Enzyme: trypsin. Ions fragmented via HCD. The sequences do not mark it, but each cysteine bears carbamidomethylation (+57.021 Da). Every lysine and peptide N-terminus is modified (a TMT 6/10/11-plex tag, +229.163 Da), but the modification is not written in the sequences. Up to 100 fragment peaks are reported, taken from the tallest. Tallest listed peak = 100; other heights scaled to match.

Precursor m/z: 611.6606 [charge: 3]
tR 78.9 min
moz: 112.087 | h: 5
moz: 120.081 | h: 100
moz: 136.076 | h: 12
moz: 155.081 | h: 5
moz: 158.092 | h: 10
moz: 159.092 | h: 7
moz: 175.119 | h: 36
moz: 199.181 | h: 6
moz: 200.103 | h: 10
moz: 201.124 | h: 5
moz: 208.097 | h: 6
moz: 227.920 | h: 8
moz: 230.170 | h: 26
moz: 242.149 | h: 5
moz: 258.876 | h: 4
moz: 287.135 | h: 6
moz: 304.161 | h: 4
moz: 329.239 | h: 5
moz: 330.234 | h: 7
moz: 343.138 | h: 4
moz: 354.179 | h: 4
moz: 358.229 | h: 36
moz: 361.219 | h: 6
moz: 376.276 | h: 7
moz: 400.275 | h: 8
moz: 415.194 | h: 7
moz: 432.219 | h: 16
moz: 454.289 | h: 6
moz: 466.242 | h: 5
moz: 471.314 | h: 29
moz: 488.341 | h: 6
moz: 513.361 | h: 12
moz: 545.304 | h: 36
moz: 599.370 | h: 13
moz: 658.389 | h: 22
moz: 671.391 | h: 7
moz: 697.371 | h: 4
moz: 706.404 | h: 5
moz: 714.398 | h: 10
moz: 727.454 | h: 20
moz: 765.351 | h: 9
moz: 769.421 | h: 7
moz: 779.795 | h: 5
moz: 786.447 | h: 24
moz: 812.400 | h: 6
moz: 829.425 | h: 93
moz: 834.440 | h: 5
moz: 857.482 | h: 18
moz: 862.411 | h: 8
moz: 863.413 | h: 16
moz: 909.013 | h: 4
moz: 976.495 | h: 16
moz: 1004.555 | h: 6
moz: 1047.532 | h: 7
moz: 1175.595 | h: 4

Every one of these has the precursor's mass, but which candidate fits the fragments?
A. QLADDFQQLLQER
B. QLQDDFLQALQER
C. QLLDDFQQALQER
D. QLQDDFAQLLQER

D fits best.

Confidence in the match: 99%
Peak annotations: 112.087 (Imm-R-NH3), 120.081 (Imm-F), 158.092 (y1-NH3), 175.119 (y1), 200.103 (internal-AQ), 230.170 (intact tag), 242.149 (internal-LQ), 287.135 (y2-NH3), 304.161 (y2), 330.234 (a1), 358.229 (b1), 415.194 (y3-NH3), 432.219 (y3), 454.289 (b2-NH3), 471.314 (b2), 545.304 (y4), 599.370 (b3), 658.389 (y5), 697.371 (b4-NH3), 714.398 (b4), 769.421 (y6-NH3), 786.447 (y6), 812.400 (b5-NH3), 829.425 (b5), 857.482 (y7), 976.495 (b6), 1004.555 (y8), 1047.532 (b7), 1175.595 (b8)